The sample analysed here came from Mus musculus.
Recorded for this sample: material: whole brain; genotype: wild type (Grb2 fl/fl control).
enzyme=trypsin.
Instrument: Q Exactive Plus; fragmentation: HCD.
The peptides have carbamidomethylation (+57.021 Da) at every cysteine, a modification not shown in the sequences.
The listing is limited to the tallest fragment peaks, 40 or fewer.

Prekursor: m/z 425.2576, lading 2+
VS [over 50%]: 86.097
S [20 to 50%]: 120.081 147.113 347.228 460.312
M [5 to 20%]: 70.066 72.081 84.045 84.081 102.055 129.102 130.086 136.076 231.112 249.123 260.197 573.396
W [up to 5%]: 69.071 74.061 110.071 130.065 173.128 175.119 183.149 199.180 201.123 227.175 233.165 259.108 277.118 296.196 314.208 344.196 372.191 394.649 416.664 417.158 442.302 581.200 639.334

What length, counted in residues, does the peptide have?
Residues: 7.

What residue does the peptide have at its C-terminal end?
K = lysine.

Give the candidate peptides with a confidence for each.
EFILSLK, probability 0.99

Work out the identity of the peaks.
[(147.113, "y1"), (260.197, "y2"), (347.228, "y3"), (460.312, "y4"), (573.396, "y5"), (277.118, "b2"), (129.102, "y1-18"), (130.086, "y1-17"), (442.302, "y4-18"), (259.108, "b2-18"), (372.191, "b3-18"), (102.055, "a1"), (249.123, "a2"), (173.128, "int. LS-28"), (199.180, "int. IL-28"), (201.123, "int. LS"), (227.175, "int. IL"), (296.196, "int. ILS-18"), (314.208, "int. ILS"), (84.045, "Imm-E-18"), (84.081, "Imm-K-17"), (86.097, "Imm-L/I"), (120.081, "Imm-F")]

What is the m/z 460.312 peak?
Peak at m/z 460.312, assigned y4: the last 4 residues (LSLK), charge 1+.

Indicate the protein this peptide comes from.
Neurolysin, mitochondrial (Nln, Q91YP2), residues 335 to 341.

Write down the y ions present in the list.
y1, y2, y3, y4 and y5.

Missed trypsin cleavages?
Zero.